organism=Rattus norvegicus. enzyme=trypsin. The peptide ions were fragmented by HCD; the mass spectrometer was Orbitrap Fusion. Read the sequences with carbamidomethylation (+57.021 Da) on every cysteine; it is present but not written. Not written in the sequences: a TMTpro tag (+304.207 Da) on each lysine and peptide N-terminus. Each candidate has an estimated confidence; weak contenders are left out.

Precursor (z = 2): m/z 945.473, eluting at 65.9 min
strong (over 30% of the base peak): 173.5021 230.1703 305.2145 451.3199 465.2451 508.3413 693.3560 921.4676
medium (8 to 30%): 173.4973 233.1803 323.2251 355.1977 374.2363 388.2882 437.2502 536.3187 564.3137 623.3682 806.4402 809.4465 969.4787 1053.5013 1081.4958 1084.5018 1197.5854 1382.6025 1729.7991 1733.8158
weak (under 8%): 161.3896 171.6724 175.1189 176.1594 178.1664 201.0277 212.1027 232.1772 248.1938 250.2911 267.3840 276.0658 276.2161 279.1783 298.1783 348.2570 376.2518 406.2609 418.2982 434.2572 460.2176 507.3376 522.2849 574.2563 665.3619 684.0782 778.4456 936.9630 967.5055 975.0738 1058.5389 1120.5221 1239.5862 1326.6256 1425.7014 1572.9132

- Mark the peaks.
  internal DC (276.0658) | cleaved tag (305.2145) | a1 (437.2502) | y1 (451.3199) | b1 (465.2451) | y2 (508.3413) | a2 (536.3187) | b2 (564.3137) | y3 (623.3682) | a3 (665.3619) | b3 (693.3560) | a4 (778.4456) | b4 (806.4402) | y4 (809.4465) | b5 (921.4676) | parent-NH3^2+ (936.9630) | y5 (969.4787) | a6 (1053.5013) | b6 (1081.4958) | y6 (1084.5018) | y7 (1197.5854) | y8 (1326.6256) | b8 (1382.6025) | y9 (1425.7014)

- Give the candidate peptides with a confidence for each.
  CVELDCWDGK [99%]

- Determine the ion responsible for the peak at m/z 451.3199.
  mz=451.3199; ion=y1; description=the last residue (K), charge 1+

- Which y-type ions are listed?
  y1, y2, y3, y4, y5, y6, y7, y8 and y9.